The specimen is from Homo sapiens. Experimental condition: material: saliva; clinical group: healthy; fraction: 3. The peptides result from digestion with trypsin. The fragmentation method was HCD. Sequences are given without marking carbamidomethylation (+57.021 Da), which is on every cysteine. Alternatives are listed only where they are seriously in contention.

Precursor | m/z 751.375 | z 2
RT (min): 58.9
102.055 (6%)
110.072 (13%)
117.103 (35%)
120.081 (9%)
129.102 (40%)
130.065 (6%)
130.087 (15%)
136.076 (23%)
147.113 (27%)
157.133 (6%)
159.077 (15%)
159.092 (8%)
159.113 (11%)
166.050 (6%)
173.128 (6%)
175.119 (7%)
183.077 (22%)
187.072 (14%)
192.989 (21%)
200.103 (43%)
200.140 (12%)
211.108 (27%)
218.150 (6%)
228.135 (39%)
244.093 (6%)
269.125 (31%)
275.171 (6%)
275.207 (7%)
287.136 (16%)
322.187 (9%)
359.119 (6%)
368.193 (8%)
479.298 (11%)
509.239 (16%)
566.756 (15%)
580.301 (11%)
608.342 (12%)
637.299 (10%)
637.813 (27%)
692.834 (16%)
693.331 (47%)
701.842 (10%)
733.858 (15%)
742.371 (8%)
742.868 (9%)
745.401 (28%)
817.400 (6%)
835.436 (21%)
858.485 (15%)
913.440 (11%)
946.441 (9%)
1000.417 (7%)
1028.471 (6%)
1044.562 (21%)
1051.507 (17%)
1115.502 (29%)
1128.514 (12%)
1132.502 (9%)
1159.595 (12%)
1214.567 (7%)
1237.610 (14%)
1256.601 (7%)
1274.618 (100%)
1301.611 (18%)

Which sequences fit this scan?
VQN(+0.98)DWLHEGFKK - 99%

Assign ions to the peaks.
| m/z | ion |
|---|---|
| 147.113 | y1 |
| 275.207 | y2 |
| 479.298 | y4 |
| 608.342 | y5 |
| 745.401 | y6 |
| 858.485 | y7 |
| 1044.562 | y8 |
| 1159.595 | y9 |
| 580.301 | y9++ |
| 1274.618 | y10 |
| 637.813 | y10++ |
| 701.842 | y11++ |
| 228.135 | b2 |
| 129.102 | y1-H2O |
| 130.087 | y1-NH3 |
| 1256.601 | y10-H2O |
| 692.834 | y11-H2O++ |
| 693.331 | y11-NH3++ |
| 211.108 | b2-NH3 |
| 200.140 | a2 |
| 742.371 | precursor-H2O++ |
| 742.868 | precursor-NH3++ |
| 159.077 | EG-CO internal |
| 187.072 | EG internal |
| 244.093 | QN(+0.98) internal |
| 359.119 | QN(+0.98)D internal |
| 102.055 | immonium E |
| 110.072 | immonium H |
| 120.081 | immonium F |
| 159.092 | immonium W |

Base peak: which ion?
The peak at m/z 1274.618 is the ion y10, which here means the last 10 residues (NDWLHEGFKK), charge 1+.

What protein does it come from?
Guanylate-binding protein 6 (GBP6, Q6ZN66), residues 555 to 566.

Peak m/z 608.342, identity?
m/z 608.342 is due to y5, that is, the last 5 residues (EGFKK), charge 1+.

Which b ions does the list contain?
b2.